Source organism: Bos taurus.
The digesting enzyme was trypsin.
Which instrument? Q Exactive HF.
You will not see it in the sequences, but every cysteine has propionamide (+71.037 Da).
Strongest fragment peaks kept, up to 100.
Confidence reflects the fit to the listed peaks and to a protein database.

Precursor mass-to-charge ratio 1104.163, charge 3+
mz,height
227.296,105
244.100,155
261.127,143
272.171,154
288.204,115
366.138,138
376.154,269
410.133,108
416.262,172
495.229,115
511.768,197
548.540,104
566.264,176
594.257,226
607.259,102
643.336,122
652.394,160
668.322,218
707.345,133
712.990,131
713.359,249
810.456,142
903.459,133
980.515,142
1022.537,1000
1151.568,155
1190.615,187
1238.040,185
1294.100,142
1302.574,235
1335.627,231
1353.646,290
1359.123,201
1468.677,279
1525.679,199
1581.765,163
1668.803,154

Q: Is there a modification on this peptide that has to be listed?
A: Yes. Modification entry: oxidation on M2 and oxidation on W19.

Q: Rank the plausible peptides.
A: LM[Oxidation]DFAIEAGDEEGTFSLDW[Oxidation]EPDSAHVQLR (good)

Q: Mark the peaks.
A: b2 = 261.127 | y2 = 288.204 | b3 = 376.154 | y3 = 416.262 | y9^2 = 511.768 | a5 = 566.264 | b5 = 594.257 | y5 = 652.394 | y11-H2O^2 = 668.322 | b6 = 707.345 | y7 = 810.456 | y9 = 1022.537 | y10 = 1151.568 | y22^2 = 1238.040 | y23^2 = 1302.574 | y11-H2O = 1335.627 | y11 = 1353.646 | y24^2 = 1359.123 | y12 = 1468.677 | y27^2 = 1525.679 | y13 = 1581.765 | y14 = 1668.803